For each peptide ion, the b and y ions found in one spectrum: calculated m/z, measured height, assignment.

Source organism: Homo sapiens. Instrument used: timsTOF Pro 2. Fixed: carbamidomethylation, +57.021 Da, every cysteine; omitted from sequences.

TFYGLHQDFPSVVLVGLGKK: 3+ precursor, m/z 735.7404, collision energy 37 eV
249.123	71	b2+
275.208	57	y2+
332.229	56	y3+
357.747	63	y7++
407.281	33	y8++
445.313	100	y4+
456.816	12	y9++
469.208	23	b4+
502.335	79	y5+
548.858	63	y11++
601.403	47	y6+
603.783	32	b10++
647.299	100	b11++
714.487	80	y7+
746.367	55	b13++
802.909	46	b14++
812.464	22	y15++
813.556	73	y8+
869.007	44	y16++
897.517	24	y17++
912.624	27	y9+
962.437	48	b8+
979.049	11	y18++
999.656	40	y10+
1052.583	66	y19++
1096.709	41	y11+
1109.505	47	b9+
1293.590	13	b11+
1392.658	11	b12+
1486.863	46	y14+

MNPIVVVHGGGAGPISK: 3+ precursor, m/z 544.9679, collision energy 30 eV
372.206	49	y9++
440.735	54	y10++
531.282	64	b11++
555.296	33	b5+
566.800	59	b12++
743.405	50	y9+
751.428	13	y16++
880.464	26	y10+
979.532	100	y11+
1061.556	28	b11+

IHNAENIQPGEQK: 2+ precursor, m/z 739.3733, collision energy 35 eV
251.150	28	b2+
275.171	100	y2+
365.193	48	b3+
404.214	17	y3+
436.230	28	b4+
461.235	78	y4+
558.288	87	y5+
565.273	53	b5+
679.316	27	b6+
792.400	79	b7+
913.474	60	y8+
920.458	78	b8+
1017.511	71	b9+
1042.516	42	y9+
1074.533	26	b10+
1113.553	50	y10+
1227.596	34	y11+
1331.634	13	b12+

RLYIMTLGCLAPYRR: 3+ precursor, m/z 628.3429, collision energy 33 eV
296.172	73	y4++
389.718	99	b6++
433.256	28	b3+
468.248	82	y7++
496.758	35	y8++
546.340	85	b4+
554.786	83	b9++
591.336	54	y4+
662.373	61	y5+
669.344	68	y11++
677.380	100	b5+
725.887	48	y12++
778.428	35	b6+
807.418	100	y13++
854.955	30	b14++
863.960	99	y14++
891.512	30	b7+
948.534	45	b8+
1105.594	21	y9+
1108.564	46	b9+
1552.802	72	b13+

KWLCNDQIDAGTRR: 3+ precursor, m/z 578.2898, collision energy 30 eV
428.266	24	b3+
458.752	30	y8++
489.289	54	y4+
560.326	100	y5+
573.286	23	y10++
588.296	34	b4+
653.302	69	y11++
675.353	7	y6+
701.825	17	b12++
702.339	54	b5+
709.844	21	y12++
802.884	43	y13++
945.425	19	b7+
1058.509	16	b8+
1145.566	31	y10+

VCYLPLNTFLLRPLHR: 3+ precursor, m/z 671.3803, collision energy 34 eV
260.106	45	b2+
423.170	81	b3+
522.315	67	y4+
633.875	51	y10++
678.416	26	y5+
738.944	100	y12++
795.486	65	y13++
877.017	29	y14++
919.511	11	b15++

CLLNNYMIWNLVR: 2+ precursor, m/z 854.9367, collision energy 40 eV
274.122	46	b2+
274.187	21	y2+
387.206	70	b3+
387.271	41	y3+
501.249	38	b4+
501.314	51	y4+
615.292	51	b5+
687.394	100	y5+
778.355	15	b6+
800.478	71	y6+
909.396	25	b7+
931.518	79	y7+
1022.480	28	b8+
1094.582	25	y8+
1208.625	22	y9+
1322.667	42	y10+
1435.686	7	b11+
1435.751	55	y11+

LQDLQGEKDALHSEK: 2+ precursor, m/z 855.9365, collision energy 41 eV
242.150	46	b2+
276.155	100	y2+
357.177	46	b3+
363.187	99	y3+
470.261	62	b4+
500.246	72	y4+
598.320	13	b5+
613.330	58	y5+
684.367	56	y6+
784.384	29	b7+
799.394	100	y7+
912.479	67	b8+
927.489	47	y8+
1027.505	94	b9+
1056.532	61	y9+
1098.543	52	b10+
1113.553	80	y10+
1211.627	76	b11+
1348.686	59	b12+
1354.696	25	y12+
1469.723	70	y13+

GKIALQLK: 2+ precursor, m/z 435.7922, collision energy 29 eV
370.245	94	b4+
388.255	74	y3+
501.340	82	y4+
572.377	100	y5+
685.461	71	y6+